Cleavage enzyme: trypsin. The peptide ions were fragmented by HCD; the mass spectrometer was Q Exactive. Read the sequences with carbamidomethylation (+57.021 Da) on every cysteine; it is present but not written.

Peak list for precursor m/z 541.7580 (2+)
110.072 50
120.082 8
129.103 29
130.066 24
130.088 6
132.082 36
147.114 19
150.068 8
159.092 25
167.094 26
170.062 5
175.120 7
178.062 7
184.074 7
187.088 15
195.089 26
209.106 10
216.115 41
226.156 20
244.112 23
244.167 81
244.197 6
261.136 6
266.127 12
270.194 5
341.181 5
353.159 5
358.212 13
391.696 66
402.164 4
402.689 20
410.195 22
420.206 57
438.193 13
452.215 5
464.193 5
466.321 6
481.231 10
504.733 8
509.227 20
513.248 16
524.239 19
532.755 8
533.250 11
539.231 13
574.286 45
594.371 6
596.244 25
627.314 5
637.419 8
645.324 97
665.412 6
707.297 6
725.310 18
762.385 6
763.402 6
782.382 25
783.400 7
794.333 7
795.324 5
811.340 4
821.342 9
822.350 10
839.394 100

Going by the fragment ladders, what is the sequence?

The precursor at m/z 541.7580 with charge 2+ has a neutral mass of 1081.501 Da.

The y series goes from the C-terminus, and its starting value is water plus a proton (19.018):
y1 147.114: +128.096 = K
y2 244.167: +97.053 = P
y3 358.212: +114.045 = N
y5 574.286: +216.074 = a gap consistent with D + T, or E + S
y6 645.324: +71.038 = A
y7 782.382: +137.058 = H
y8 839.394: +57.012 = G
Remaining mass between the last y ion and MH+: 243.11 = a gap consistent with D + K, or G + W, or R + S

Series: b; read from: N-terminus; start: a proton (1.007):
b2 244.112: +243.105 = a gap consistent with D + K, or D + Q, or E + N, or G + W
b4 438.193: +194.081 = a gap consistent with G + H
b5 509.227: +71.034 = A
b7 725.310: +216.083 = a gap consistent with D + T, or E + S
Interval from the last b ion to the full peptide (MH+ less H2O): 339.19 = a gap (residues unknown)

That gives [243.105 Da]GHA[216.083 Da]NPK; these steps do not settle the rest.

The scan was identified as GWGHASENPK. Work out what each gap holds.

243.105 = GW (calculated 243.101)
216.083 = SE (calculated 216.075)
Whole peptide: calculated 1081.494 Da, measured 1081.501.

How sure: near certain
Assigned peaks: 839.39 y8 | 645.32 y6 | 244.17 y2 | 391.70 y7²⁺ | 420.21 y8²⁺ | 110.07 imm(H) | 574.29 y5 | 216.12 a2 | 129.10 y1-H2O | 195.09 int. GH | 167.09 int. GH-CO | 159.09 imm(W) | 782.38 y7 | 244.11 b2 | 410.20 a4 | 226.16 y2-H2O | 509.23 b5 | 147.11 y1 | 725.31 b7 | 513.25 y9²⁺ | 358.21 y3 | 438.19 b4 | 266.13 int. GHA | 533.25 parent-NH3²⁺ | 481.23 a5 | 822.35 b8-H2O 13C | 209.11 int. HA | 821.34 b8-H2O | 532.76 parent-H2O²⁺ | 504.73 y9-NH3²⁺ | 707.30 b7-H2O | 130.09 y1-NH3 | 341.18 y3-NH3 | 353.16 int. GHAS | 627.31 y6-H2O | 402.16 int. ASEN